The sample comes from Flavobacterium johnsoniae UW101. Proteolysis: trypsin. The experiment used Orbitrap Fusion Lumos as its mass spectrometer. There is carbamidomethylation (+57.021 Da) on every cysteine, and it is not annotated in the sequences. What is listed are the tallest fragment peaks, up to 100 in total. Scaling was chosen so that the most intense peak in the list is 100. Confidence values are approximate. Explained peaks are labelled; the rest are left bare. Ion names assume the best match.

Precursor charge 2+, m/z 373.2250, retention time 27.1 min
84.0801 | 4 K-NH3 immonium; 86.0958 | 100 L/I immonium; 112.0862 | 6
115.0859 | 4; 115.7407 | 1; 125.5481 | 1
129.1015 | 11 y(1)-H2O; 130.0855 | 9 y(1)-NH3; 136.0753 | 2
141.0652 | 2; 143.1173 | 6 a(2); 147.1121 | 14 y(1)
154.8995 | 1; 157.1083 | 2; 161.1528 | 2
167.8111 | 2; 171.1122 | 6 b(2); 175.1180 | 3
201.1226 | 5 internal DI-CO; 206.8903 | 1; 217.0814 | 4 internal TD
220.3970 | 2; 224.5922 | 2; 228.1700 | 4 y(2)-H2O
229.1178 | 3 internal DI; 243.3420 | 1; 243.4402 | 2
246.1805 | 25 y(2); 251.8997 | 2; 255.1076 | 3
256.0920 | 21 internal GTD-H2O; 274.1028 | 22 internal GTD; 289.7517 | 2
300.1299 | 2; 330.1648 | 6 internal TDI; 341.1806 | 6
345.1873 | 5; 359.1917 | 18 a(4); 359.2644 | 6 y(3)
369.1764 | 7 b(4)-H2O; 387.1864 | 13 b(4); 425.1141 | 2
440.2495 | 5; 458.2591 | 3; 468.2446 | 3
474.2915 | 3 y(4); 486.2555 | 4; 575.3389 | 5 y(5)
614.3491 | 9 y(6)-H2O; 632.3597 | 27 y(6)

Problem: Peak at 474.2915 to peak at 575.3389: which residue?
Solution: The spacing of 101.0474 matches threonine (T), whose residue mass is 101.0477.

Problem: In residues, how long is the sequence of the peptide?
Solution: It has 7 residues.

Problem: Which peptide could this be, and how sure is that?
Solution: LGTDIVK, 99%

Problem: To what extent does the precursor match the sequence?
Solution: The computed m/z is 373.2264; the error is therefore -3.6 ppm.